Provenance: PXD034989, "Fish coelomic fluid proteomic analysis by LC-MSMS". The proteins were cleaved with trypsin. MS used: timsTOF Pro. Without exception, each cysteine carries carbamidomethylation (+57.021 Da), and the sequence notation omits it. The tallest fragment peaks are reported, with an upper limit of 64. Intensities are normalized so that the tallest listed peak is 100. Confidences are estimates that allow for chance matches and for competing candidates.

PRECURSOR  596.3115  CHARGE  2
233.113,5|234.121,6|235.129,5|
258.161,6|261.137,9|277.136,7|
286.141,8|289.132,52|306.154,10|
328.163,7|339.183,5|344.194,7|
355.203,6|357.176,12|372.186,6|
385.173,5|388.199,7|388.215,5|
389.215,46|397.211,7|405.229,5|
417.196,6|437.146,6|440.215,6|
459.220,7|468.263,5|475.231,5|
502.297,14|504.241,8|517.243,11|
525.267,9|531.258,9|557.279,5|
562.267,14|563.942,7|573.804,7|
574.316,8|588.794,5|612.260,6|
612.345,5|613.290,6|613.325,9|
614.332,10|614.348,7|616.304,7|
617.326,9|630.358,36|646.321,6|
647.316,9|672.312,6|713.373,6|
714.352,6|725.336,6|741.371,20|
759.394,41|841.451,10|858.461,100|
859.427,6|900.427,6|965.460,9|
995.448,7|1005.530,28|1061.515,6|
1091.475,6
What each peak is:
mz,ion
357.176,int VEQ
372.186,y_3-NH3
389.215,y_3
405.229,a_3
502.297,y_4
504.241,int FVEQ
562.267,b_4
613.325,y_5-NH3
630.358,y_5
672.312,b_5-H2O
759.394,y_6
841.451,y_7-NH3
858.461,y_7
900.427,b_7-NH3
1005.530,y_8
Ranking:
- WFVEQLNQK, near certain
Mods: none | Chemical formula: C56H82N14O15 | Calculated mass: 1190.6084 Da | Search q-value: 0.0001 | Measured neutral mass: 1190.608 Da | Order not shown by the fragments: N7-K9